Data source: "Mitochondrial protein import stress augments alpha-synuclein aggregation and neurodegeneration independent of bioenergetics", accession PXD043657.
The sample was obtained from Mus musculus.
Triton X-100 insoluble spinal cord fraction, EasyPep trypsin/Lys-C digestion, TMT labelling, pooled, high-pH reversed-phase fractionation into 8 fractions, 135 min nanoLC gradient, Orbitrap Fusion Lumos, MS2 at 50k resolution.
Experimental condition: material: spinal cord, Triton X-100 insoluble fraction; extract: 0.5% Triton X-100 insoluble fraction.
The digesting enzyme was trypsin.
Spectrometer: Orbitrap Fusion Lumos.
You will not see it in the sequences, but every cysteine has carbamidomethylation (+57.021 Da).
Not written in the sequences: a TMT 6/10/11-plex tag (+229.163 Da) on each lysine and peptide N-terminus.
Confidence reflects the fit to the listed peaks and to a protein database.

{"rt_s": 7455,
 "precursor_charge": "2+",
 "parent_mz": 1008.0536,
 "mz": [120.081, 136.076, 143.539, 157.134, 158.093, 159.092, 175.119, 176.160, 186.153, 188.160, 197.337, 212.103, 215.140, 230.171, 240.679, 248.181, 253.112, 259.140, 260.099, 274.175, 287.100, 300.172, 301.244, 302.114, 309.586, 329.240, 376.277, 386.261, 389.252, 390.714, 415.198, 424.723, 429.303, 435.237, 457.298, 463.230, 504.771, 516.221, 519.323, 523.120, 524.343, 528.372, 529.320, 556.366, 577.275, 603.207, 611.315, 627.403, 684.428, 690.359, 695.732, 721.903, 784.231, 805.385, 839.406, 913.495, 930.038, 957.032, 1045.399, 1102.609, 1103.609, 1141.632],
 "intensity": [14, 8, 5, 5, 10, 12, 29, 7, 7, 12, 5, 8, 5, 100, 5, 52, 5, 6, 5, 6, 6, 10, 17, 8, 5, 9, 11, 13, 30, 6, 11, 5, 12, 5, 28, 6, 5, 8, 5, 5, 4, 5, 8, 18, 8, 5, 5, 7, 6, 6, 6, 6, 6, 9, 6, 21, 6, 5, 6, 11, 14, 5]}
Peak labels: 175.12 y1, 389.25 y3, 690.36 y5, 1102.61 y8, 329.24 b1, 386.26 b2, 457.30 b3, 556.37 b4, 627.40 b5, 684.43 b6, 913.50 b8, 158.09 y1-NH3, 259.14 y2-NH3, 301.24 a1, 429.30 a3, 528.37 a4, 287.10 internal GND, 415.20 internal DWI, 159.09 immonium W, 230.17 tag ion, 1103.61 y8 iso1
Match: VGAVAGNDWIIWDITR (secure, 99%)
PTMs: only the fixed ones | Formula: C90[13C]4H144N23[15N]O25 | Monoisotopic mass: 2014.0839 Da | Precursor mass error: +4.3 ppm | Bond coverage: 10 of 15 | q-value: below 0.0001 | Source protein: Nucleoporin Nup37 (Nup37, Q9CWU9) | Position in protein: 224-239 | Order taken from the database: N7-D8, W9-I11, W12-D13, I14-T15